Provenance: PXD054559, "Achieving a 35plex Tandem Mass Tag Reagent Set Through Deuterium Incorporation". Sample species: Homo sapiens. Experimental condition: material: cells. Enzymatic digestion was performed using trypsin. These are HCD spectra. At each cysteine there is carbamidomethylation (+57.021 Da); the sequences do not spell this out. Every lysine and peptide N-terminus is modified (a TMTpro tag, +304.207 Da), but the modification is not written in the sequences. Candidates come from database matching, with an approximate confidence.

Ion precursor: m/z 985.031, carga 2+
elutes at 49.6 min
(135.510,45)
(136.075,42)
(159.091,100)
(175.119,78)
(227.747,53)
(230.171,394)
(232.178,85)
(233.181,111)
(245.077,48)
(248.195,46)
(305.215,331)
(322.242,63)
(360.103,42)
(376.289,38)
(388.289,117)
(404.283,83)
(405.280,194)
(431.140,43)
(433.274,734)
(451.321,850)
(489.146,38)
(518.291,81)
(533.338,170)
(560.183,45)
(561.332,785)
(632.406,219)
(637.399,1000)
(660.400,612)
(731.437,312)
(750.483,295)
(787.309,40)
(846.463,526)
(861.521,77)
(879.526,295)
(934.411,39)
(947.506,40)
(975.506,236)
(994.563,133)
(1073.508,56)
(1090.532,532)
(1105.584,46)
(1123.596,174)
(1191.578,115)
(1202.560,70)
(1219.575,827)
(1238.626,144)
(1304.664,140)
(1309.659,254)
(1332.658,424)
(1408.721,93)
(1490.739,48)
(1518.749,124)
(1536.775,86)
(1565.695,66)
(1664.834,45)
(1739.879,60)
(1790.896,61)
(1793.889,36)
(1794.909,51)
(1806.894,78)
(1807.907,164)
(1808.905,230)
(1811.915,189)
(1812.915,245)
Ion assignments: 451.32 (y1 +K), 637.40 (y2 +W), 750.48 (y3 +I), 879.53 (y4 +E), 1123.60 (y6 +ED), 1238.63 (y7 +D), 1309.66 (y8 +A), 1408.72 (y9 +V), 1536.78 (y10 +Q), 433.27 (b1 +Q), 561.33 (b2 +Q), 660.40 (b3 +V), 731.44 (b4 +A), 846.46 (b5 +D), 975.51 (b6 +E), 1090.53 (b7 +D), 1219.58 (b8 +E), 1332.66 (b9 +I), 1518.75 (b10 +W), 861.52 (y4-H2O), 1105.58 (y6-H2O), 1073.51 (b7-NH3), 1202.56 (b8-NH3), 405.28 (a1), 533.34 (a2), 632.41 (a3), 947.51 (a6), 1191.58 (a8), 1304.66 (a9), 1490.74 (a10), 245.08 (int. DE), 360.10 (int. DED), 431.14 (int. ADED), 489.15 (int. DEDE), 159.09 (immonium W), 305.22 (cleaved tag)
Best hit: QQVADEDEIWK [confident]
Modified residues: only the fixed ones | Chemical formula: C75[13C]14H139N17[15N]4O28 | Calculated monoisotopic mass: 1968.0450 Da | Matched intensity: 79% | Bond coverage: 10 of 10 | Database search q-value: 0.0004 | Source protein: Protein PRRC2C (PRRC2C, Q9Y520) | Residues: 436-446 | Precursor neutral mass: 1968.047 Da